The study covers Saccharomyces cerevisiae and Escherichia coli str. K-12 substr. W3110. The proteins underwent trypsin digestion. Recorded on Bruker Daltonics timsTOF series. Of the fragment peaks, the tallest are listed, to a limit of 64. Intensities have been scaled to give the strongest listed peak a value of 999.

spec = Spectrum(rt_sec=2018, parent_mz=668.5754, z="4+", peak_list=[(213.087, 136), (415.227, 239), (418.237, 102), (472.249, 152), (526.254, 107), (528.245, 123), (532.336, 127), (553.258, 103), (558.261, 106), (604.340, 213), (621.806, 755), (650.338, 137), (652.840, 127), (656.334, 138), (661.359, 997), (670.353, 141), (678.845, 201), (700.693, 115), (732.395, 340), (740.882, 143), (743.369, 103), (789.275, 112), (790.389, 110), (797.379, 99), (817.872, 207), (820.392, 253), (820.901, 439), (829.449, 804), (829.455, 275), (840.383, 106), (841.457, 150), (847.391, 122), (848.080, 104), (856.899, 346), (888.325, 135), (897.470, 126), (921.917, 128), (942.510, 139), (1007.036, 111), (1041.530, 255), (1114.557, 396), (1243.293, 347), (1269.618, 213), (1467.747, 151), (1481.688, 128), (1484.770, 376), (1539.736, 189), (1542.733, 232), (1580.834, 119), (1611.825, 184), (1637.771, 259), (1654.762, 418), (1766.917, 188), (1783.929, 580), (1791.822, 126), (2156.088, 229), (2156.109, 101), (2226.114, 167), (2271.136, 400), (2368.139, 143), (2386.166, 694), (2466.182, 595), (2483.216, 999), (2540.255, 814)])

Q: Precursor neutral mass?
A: The neutral mass is 2670.272 Da, from (m/z − 1.00728) × 4.

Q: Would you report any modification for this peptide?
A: Yes, modified as follows: deamidation on N5.

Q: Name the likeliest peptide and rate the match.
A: {"MGPDN(+0.98)GSEVWLKLEGNNPAGSVKDR": "85%"}

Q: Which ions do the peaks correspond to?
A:
* 213.087 = int(PD)
* 415.227 = y8 2+
* 418.237 = y3
* 472.249 = y9 2+
* 604.340 = y5
* 661.359 = y6
* 678.845 = y13 2+
* 732.395 = y7
* 789.275 = b8
* 829.455 = y8
* 888.325 = b9
* 921.917 = b17 2+
* 1041.530 = y19-NH3 2+
* 1114.557 = y11
* 1467.747 = y14-NH3
* 1484.770 = y14
* 1539.736 = b14-H2O
* 1580.834 = y15-NH3
* 1766.917 = y16-NH3
* 1783.929 = y16
* 2156.109 = y20
* 2271.136 = y21
* 2368.139 = y22-H2O
* 2386.166 = y22
* 2466.182 = y23-NH3
* 2483.216 = y23
* 2540.255 = y24

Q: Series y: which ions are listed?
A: y3, y5, y6, y7, y8, y9, y11, y13, y14, y16, y20, y21, y22, y23 and y24.

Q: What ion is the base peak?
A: The annotation at m/z 2483.216 is y23, which stands for the last 23 residues (PDNGSEVWLKLEGNNPAGSVKDR), charge 1+.